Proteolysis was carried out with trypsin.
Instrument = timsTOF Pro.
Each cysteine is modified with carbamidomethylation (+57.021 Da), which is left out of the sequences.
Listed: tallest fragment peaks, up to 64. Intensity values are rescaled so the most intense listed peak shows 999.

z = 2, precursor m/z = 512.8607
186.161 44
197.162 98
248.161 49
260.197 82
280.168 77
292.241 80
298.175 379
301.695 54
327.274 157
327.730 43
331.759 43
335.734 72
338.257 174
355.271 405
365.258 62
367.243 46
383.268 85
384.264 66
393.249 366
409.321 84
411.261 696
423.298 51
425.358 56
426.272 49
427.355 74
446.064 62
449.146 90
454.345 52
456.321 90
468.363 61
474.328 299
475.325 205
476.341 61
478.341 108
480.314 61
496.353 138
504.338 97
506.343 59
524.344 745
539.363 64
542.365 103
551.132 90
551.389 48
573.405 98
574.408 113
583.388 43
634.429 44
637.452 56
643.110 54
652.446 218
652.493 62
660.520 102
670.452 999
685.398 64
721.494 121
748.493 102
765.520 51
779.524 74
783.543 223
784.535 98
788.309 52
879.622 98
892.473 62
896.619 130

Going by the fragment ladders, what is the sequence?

Taking the precursor at m/z 512.8607 with its charge of 2+, we get a neutral mass of 1023.707 Da.

The y ladder begins at 19.018 (water plus a proton) and is read from the C-terminus:
y2 260.197: +241.179 = maybe K + L/I; order not shown
y4 474.328: +214.131 = maybe L/I + T; order not shown
y5 573.405: +99.077 = V
y6 670.452: +97.047 = P
y7 783.543: +113.091 = L/I
y8 896.619: +113.076 = L/I
Remainder from the last y ion to MH+: 128.10 = K

The b series goes from the N-terminus, and its starting value is a proton (1.007):
b? 355.271: +354.264 = an unassigned stretch
b? 551.389: +196.118 = maybe P + V; order not shown
b? 652.446: +101.057 = T
b? 765.520: +113.074 = L/I
Step from the last b ion to MH+ less water: 241.18 = maybe K + L/I; order not shown

Combined: KLLPVTL(241.179 Da). These steps give only the mass of each gap. Mass does not tell L from I, so L stands for either.

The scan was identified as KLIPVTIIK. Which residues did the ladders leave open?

- IK: calculated 241.179, observed 241.179
Total: 1023.706 Da calculated, 1023.707 Da from the precursor.

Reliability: 0.99
Fragment assignments: [(260.197, "y2"), (474.328, "y4"), (573.405, "y5"), (670.452, "y6"), (335.734, "y6 2+"), (783.543, "y7"), (896.619, "y8"), (355.271, "b3"), (551.389, "b5"), (652.446, "b6"), (765.520, "b7"), (383.268, "b7 2+"), (456.321, "y4-H2O"), (634.429, "b6-H2O"), (748.493, "b7-NH3"), (327.274, "a3"), (504.338, "precursor-NH3 2+"), (280.168, "int. PVT-H2O"), (298.175, "int. PVT"), (411.261, "int. IPVT"), (423.298, "int. LIPV"), (524.344, "int. PVTII")]